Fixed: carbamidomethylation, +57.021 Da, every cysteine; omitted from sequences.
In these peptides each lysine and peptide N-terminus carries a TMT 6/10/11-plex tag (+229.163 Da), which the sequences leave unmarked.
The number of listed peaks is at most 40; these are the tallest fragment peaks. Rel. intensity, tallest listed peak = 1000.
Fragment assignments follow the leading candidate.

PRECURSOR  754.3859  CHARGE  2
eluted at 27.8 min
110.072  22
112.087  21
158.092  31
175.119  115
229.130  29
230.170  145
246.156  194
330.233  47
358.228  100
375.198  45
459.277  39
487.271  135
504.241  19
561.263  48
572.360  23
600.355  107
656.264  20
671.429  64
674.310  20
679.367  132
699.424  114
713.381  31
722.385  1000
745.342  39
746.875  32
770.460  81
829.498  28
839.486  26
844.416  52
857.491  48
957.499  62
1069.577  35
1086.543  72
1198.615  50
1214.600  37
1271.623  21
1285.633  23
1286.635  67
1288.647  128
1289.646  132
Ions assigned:
  112.087 immonium R-NH3
  158.092 y1-NH3+
  175.119 y1+
  229.130 y2-NH3+
  230.170 whole tag
  246.156 y2+
  330.233 a1+
  358.228 b1+
  375.198 y3+
  459.277 a2+
  487.271 b2+
  504.241 y4+
  572.360 a3+
  600.355 b3+
  671.429 a4+
  674.310 y6-CH4SO+
  699.424 b4+
  722.385 precursor-CH4SO++
  745.342 y7-CH4SO+
  770.460 b5+
  829.498 a6+
  839.486 b6-H2O+
  844.416 y8-CH4SO+
  857.491 b6+
  957.499 y9-CH4SO+
  1069.577 b8-CH4SO+
  1086.543 y10-CH4SO+
  1198.615 b9-CH4SO+
Possible identities:
- QELVASM(ox)EEAR - 99%
Molecular formula: C59[13C]4H107N16[15N]O23S
Precursor error: +1.4 ppm
Explained intensity: 80%
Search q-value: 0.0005
Residues the ladder does not order: none

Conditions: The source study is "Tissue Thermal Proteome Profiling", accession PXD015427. Origin (species): Rattus norvegicus. Digest: trypsin. Spectra were acquired by HCD fragmentation; the instrument was Q Exactive.